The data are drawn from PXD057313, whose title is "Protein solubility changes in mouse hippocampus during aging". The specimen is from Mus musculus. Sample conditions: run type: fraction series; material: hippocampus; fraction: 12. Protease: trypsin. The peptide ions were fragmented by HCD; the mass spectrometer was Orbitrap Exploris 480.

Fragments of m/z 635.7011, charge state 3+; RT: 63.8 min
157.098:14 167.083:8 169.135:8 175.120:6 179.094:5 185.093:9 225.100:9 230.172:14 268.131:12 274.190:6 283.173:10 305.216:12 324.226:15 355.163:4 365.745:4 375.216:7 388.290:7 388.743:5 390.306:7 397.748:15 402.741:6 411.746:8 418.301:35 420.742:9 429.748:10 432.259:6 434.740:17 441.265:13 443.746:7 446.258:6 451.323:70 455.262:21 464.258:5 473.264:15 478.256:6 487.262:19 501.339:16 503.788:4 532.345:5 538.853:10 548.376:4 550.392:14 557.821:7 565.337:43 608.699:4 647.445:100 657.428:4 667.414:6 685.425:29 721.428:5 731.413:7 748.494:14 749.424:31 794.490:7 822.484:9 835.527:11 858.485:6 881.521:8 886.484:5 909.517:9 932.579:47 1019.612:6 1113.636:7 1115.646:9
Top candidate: (tmtpro)-LM(ox)PSHSPSTPVK(tmtpro) 0.99
PTMs: a TMTpro tag on the N-terminus, oxidation on M2 and a TMTpro tag on K12; Theoretical neutral mass: 1904.0687 Da; Mass error: +6.7 ppm; Share of listed intensity explained: 68%; Backbone bonds with an ion: 10 of 11; Precursor neutral mass: 1904.081 Da
Peak annotations: y3 (647.445) | y1 (451.323) | y6 (932.579) | b2 (565.337) | b1 (418.301) | b4 (749.424) | b4-CH4SO (685.425) | b6^2 (487.262) | b5-H2O^2 (434.740) | b2-CH4SO (501.339) | y3^2 (324.226) | internal PS-CO (157.098) | y4 (748.494) | y2 (550.392) | cleaved tag (305.216) | y5 (835.527) | b5-CH4SO (822.484) | b6-CH4SO (909.517) | internal PS (185.093) | internal SH (225.100) | internal PS-H2O (167.083) | a1 (390.306) | b4-H2O (731.413) | b5^2 (443.746) | b6-H2O^2 (478.256) | y7 (1019.612) | a5 (858.485) | b5 (886.484) | a4 (721.428) | y4-H2O^2 (365.745)